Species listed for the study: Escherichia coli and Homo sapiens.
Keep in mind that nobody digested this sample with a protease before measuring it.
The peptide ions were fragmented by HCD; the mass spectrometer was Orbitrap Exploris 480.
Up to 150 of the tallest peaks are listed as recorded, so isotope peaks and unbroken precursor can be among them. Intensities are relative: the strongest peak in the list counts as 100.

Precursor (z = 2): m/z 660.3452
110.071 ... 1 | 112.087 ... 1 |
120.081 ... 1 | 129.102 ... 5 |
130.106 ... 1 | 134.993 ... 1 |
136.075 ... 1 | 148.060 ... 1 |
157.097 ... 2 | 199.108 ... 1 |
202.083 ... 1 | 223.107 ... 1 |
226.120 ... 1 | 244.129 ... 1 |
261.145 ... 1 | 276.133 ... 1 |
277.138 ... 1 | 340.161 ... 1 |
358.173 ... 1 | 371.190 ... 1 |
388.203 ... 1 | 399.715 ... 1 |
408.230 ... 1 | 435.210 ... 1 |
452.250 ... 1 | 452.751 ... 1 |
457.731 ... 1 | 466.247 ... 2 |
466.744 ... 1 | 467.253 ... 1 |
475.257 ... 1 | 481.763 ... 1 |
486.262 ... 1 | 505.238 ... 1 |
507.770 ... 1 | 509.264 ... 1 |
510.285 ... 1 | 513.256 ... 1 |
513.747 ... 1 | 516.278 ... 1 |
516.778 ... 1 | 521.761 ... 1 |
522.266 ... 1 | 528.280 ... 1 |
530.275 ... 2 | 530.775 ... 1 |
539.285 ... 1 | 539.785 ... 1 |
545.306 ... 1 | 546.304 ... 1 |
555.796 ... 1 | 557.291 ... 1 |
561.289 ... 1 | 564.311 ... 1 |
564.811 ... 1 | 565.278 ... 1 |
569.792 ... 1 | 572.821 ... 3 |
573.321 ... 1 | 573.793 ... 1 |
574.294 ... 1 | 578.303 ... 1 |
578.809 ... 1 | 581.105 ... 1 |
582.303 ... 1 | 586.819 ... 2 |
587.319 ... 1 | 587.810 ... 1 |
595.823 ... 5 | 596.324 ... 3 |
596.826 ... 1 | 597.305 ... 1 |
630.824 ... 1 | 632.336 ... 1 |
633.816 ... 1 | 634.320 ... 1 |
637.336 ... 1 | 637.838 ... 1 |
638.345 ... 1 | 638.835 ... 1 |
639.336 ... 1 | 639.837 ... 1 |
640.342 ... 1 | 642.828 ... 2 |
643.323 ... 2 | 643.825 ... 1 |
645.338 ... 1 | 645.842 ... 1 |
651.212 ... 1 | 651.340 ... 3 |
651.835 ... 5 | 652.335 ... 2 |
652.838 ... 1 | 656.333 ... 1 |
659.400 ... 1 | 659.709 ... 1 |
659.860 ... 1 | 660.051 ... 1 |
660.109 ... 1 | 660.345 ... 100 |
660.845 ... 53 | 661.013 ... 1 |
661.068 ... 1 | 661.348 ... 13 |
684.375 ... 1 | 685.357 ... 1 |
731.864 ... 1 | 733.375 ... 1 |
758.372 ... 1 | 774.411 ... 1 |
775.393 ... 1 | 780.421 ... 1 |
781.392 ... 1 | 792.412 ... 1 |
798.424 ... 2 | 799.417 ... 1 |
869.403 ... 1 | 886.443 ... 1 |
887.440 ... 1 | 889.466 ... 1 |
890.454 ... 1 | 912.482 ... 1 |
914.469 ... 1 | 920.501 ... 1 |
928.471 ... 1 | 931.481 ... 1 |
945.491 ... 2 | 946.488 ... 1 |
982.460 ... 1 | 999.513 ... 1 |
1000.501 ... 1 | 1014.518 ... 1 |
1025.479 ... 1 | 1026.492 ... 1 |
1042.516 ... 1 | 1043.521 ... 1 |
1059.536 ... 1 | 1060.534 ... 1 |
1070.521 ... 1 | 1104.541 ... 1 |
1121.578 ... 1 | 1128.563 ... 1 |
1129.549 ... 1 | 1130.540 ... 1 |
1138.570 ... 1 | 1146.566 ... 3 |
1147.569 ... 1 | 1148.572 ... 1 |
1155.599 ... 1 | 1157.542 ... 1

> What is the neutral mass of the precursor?
M = (m/z − 1.00728) × 2 = 1318.676 Da.

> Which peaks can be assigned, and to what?
ion	m/z
precursor++	660.345
precursor++ isotope	660.845
precursor++ 2nd isotope	661.348
a2	129.102
precursor-NH3++	651.835
y9-NH3	1146.566
precursor-H2O++	651.340
precursor-NH3++ isotope	652.335
b2	157.097
b9++	530.275
b8++	466.247
b10++	586.819
y6-NH3	798.424
y7-NH3	945.491
y9-NH3 isotope	1147.569
b9-NH3	1042.516
b9	1059.536
b10++ isotope	587.319
y1	148.060
y2	261.145
precursor-NH3++ 2nd isotope	652.838
b9-NH3++	521.761
int. SN	202.083
y9++	582.303
y4	545.306
b8++ isotope	466.744
b9-NH3 isotope	1043.521
y7-NH3 isotope	946.488
b9++ isotope	530.775
b9 isotope	1060.534
b7	775.393
b3	244.129
y9-NH3++	573.793
imm(F)	120.081
y5-NH3	684.375
y3-H2O	371.190
y7++	481.763
b10-NH3++	578.303
b10-NH3++ isotope	578.809
b8-NH3	914.469
y4-NH3	528.280
y9-NH3++ isotope	574.294
b8	931.481
a2 isotope	130.106
b9-NH3++ isotope	522.266
b8-NH3++	457.731
y9-NH3 2nd isotope	1148.572
b10-NH3	1155.599
b5	505.238
y6++	408.230
b4-H2O	340.161
y6-NH3++	399.715
b7++	388.203
imm(R-NH3)	112.087
b3-H2O	226.120
b4	358.173
y4 isotope	546.304

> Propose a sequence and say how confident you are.
GVSNFNRRQLE, secure, 99%